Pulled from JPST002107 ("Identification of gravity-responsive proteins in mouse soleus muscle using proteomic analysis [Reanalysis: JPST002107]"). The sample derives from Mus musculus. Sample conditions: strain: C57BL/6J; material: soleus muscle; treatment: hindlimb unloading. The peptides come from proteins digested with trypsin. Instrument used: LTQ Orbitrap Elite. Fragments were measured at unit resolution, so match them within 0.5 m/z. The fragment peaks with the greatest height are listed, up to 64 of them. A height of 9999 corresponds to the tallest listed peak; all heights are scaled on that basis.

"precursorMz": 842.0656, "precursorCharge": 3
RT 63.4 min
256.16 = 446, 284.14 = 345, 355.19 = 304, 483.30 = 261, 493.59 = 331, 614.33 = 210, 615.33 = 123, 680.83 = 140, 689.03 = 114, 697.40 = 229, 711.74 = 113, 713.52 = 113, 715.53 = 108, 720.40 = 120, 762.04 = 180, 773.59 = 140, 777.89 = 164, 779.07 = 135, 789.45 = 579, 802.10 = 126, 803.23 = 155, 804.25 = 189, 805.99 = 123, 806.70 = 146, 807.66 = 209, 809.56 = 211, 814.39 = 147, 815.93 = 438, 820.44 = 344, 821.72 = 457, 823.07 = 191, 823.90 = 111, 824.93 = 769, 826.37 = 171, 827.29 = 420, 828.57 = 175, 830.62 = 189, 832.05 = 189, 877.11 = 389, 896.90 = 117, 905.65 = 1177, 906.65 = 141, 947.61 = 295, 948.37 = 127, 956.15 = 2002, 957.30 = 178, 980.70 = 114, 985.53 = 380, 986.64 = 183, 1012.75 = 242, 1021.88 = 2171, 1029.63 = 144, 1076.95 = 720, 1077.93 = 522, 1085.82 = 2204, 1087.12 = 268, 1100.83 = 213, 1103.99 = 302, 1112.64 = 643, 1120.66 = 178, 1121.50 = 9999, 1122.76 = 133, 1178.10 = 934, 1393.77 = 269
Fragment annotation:
- 877.11: y14++
- 905.65: y15++
- 956.15: y16++
- 1021.88: y17++
- 1085.82: y18++
- 284.14: b2
- 355.19: b3
- 483.30: b4
- 614.33: b5
- 697.40: b6-H2O
- 256.16: a2
ID: (+57.02)-ILAQMTGTEYMQDPDEEALRR
Conf.: likely, 70%
Close rivals: another sequence or form, long shot, 30%
Neutral mass: 2523.175 Da